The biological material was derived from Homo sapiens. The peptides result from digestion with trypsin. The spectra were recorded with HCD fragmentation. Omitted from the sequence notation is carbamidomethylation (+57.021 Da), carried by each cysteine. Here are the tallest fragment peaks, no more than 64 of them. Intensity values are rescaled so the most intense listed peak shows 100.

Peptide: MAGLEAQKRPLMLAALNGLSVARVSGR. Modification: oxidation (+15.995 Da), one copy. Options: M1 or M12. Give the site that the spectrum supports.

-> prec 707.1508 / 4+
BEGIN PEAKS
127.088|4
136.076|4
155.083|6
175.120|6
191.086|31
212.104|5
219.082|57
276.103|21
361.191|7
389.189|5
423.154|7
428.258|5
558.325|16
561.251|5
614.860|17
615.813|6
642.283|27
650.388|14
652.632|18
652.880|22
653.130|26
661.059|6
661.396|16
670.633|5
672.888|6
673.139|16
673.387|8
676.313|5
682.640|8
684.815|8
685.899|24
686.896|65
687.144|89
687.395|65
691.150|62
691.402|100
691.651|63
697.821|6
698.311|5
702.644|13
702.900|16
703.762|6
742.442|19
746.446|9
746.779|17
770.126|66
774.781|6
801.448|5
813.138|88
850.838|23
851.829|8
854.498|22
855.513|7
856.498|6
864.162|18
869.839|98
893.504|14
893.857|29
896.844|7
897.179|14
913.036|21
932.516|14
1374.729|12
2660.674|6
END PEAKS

The peptide is M(+15.99)AGLEAQKRPLMLAALNGLSVARVSGR, with the modification on M1. The ion evidence from y22(3+) at 770.126, y23(3+) at 813.138 and y25(3+) at 869.839 matches a modified M1 and not a modification on M12.

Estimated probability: 99%
Peak annotations: b2-CH4SO (155.083), y1 (175.120), a2 (191.086), b3-CH4SO (212.104), b2 (219.082), b3 (276.103), a4 (361.191), b4 (389.189), y11(2+) (558.325), y12(2+) (614.860), y13(2+) (650.388), y25(4+) (652.632), y25(4+) M+1 (652.880), y25(4+) M+2 (653.130), y19(3+) (661.059), y14(2+) (685.899), precursor-CH4SO(4+) (691.150), precursor-CH4SO(4+) M+1 (691.402), precursor-CH4SO(4+) M+2 (691.651), precursor-H2O(4+) (702.644), precursor-NH3(4+) (702.900), y20(3+) (703.762), y15(2+) (742.442), y21(3+) (746.446), y21(3+) M+1 (746.779), y22(3+) (770.126), y23(3+) (813.138), y24(3+) (850.838), y17-H2O(2+) (855.513), y25(3+) (869.839), y26(3+) (893.504), y18(2+) (913.036), b18-H2O(2+) (932.516)